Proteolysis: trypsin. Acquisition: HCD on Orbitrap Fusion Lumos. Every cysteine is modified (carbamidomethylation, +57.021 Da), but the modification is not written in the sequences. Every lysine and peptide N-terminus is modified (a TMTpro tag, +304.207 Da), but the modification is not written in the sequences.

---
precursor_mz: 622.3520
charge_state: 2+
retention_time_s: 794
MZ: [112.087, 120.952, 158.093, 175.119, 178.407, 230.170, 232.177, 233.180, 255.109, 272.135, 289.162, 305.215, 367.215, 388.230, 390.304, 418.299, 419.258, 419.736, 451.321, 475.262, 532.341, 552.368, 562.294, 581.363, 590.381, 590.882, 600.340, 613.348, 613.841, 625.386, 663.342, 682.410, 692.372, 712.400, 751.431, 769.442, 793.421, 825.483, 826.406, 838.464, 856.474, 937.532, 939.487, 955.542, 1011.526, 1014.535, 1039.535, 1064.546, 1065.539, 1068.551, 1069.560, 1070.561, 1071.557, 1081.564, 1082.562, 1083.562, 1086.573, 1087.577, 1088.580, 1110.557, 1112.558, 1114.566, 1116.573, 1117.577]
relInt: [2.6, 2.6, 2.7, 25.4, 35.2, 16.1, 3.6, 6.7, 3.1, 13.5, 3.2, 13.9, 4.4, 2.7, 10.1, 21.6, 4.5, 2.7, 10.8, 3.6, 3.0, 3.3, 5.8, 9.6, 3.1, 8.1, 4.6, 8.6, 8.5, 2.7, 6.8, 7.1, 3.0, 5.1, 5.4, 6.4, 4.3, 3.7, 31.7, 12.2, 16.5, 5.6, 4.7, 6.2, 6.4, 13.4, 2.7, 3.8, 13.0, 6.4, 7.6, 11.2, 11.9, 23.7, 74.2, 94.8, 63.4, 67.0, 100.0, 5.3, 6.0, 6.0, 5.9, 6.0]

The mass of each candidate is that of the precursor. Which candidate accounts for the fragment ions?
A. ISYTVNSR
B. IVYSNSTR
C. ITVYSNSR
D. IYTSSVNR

The answer is IYTSSVNR, option D. Series b and y, matched ions: 5 for A, 3 for B, 3 for C and 13 for D.

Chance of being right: 99%
Labelled peaks: Imm-R-NH3 112.09, y1-NH3 158.09, y1 175.12, y2-NH3 272.14, y2 289.16, tag ion 305.22, y3 388.23, a1 390.30, b1 418.30, y4 475.26, y5 562.29, b2 581.36, precursor-H2O²⁺ 613.35, precursor-NH3²⁺ 613.84, y6 663.34, b3 682.41, b4-H2O 751.43, b4 769.44, y7 826.41, b5-H2O 838.46, b5 856.47, b6-H2O 937.53, b6 955.54